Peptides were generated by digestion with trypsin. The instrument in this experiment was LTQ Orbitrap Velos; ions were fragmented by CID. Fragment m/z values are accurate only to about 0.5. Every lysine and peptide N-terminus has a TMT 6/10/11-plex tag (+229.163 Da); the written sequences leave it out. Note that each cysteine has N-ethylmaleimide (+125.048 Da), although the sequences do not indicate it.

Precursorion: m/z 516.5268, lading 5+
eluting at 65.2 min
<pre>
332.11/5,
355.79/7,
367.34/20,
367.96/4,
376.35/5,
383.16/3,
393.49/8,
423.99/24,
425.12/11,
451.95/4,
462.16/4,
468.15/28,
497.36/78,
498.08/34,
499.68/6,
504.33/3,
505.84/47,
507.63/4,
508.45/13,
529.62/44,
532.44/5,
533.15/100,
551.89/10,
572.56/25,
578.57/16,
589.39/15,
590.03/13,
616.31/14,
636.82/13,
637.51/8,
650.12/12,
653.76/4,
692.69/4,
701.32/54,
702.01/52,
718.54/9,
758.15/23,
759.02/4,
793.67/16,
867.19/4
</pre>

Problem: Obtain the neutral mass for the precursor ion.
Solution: It is 2577.598 Da, since (m/z − 1.00728) × 5 gives that value.

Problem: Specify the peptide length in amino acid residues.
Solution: Its length is 14 residues.

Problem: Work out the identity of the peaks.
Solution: 533.15 (y5++) | 497.36 (y4++) | 701.32 (b8++) | 572.56 (b6++) | 423.99 (y3++) | 758.15 (b9++) | 367.34 (y2++) | 793.67 (b10++) | 636.82 (b7++) | 508.45 (b5++) | 718.54 (y8++) | 376.35 (y1+) | 867.19 (b11++) | 451.95 (b4++)

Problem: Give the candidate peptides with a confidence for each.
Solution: KVESLQEEIAFLKK
Confidence: 0.99
Other possibilities: none close

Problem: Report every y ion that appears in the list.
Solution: y1, y2, y3, y4, y5 and y8.

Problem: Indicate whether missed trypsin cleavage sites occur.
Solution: The count is 2, after K1 and K13.

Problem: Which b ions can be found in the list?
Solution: b4, b5, b6, b7, b8, b9, b10 and b11.